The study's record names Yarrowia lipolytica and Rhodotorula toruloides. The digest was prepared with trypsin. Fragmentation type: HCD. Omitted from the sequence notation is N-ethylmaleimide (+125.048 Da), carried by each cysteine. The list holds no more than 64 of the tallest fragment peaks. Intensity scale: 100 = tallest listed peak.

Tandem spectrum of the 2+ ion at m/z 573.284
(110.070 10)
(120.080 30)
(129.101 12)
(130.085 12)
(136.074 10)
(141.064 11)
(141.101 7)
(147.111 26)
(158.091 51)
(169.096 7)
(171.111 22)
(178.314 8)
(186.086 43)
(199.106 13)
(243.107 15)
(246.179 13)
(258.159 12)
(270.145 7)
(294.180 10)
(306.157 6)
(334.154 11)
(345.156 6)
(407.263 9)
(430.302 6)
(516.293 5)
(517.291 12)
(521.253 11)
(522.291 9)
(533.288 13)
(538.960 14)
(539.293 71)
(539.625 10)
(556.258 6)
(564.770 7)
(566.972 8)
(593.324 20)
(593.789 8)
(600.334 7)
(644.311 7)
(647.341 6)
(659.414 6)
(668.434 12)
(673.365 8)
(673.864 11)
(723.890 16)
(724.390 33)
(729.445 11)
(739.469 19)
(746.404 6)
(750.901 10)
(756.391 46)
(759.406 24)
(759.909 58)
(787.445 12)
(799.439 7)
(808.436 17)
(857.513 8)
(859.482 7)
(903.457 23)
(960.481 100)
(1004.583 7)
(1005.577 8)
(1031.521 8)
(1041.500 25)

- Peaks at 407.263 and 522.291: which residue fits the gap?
  The difference is 115.028, which corresponds to aspartate (D), residue mass 115.027.

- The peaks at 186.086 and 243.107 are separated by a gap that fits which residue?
  That is a gap of 57.021, so it matches glycine (G) (residue mass 57.021).

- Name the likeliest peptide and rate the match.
  NAGFYADLFK
Match confidence: confident

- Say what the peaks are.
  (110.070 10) ?
(120.080 30) imm(F)
(129.101 12) y1-H2O
(130.085 12) y1-NH3
(136.074 10) imm(Y)
(141.064 11) ?
(141.101 7) ?
(147.111 26) y1
(158.091 51) a2
(169.096 7) ?
(171.111 22) ?
(178.314 8) ?
(186.086 43) b2
(199.106 13) ?
(243.107 15) b3
(246.179 13) ?
(258.159 12) ?
(270.145 7) ?
(294.180 10) y2
(306.157 6) ?
(334.154 11) ?
(345.156 6) ?
(407.263 9) y3
(430.302 6) ?
(516.293 5) ?
(517.291 12) ?
(521.253 11) ?
(522.291 9) y4
(533.288 13) ?
(538.960 14) ?
(539.293 71) ?
(539.625 10) ?
(556.258 6) ?
(564.770 7) precursor-NH3++
(566.972 8) ?
(593.324 20) y5
(593.789 8) ?
(600.334 7) ?
(644.311 7) ?
(647.341 6) ?
(659.414 6) ?
(668.434 12) ?
(673.365 8) ?
(673.864 11) ?
(723.890 16) ?
(724.390 33) ?
(729.445 11) ?
(739.469 19) ?
(746.404 6) ?
(750.901 10) ?
(756.391 46) y6
(759.406 24) ?
(759.909 58) ?
(787.445 12) ?
(799.439 7) ?
(808.436 17) ?
(857.513 8) ?
(859.482 7) ?
(903.457 23) y7
(960.481 100) y8
(1004.583 7) ?
(1005.577 8) ?
(1031.521 8) y9
(1041.500 25) ?

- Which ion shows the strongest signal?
  The peak at m/z 960.481 is assigned to y8, which represents the last 8 residues (GFYADLFK), charge 1+.

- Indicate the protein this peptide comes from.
  FGENESH: predicted gene_7.362 protein (FGENESH: predicted gene_7.362, A0A0K3CLN0, Rhodotorula toruloides), residues 102 to 111 (shared; other genes: 3).